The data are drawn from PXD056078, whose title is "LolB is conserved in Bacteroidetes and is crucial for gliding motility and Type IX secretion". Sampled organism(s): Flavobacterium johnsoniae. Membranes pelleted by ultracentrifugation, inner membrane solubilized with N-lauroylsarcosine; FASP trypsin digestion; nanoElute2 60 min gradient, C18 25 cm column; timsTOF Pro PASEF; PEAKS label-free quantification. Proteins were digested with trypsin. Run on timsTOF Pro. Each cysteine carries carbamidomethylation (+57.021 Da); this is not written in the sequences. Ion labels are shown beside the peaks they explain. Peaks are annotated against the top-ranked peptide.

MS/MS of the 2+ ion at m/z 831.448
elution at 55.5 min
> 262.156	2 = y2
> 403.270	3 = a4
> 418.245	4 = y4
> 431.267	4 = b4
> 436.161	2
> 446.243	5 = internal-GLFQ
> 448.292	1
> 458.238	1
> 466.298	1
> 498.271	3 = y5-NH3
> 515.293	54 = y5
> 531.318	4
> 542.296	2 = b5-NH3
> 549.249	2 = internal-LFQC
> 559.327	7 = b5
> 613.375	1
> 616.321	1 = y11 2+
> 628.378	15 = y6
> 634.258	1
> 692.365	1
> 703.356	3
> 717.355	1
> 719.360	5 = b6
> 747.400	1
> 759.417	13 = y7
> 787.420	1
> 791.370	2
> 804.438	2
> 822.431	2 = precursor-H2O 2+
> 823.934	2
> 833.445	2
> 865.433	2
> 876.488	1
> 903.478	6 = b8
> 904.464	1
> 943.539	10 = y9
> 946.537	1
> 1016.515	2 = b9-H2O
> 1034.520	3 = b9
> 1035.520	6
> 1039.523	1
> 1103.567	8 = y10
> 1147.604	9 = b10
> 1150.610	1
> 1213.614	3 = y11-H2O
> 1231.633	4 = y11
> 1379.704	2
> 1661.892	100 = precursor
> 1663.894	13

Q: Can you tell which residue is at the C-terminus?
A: Arginine, symbol R.

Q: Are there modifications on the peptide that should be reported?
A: No, none.

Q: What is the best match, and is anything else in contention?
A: IGLFQCIAMIPGVSR
How sure: 0.99
Lower-ranked matches: none found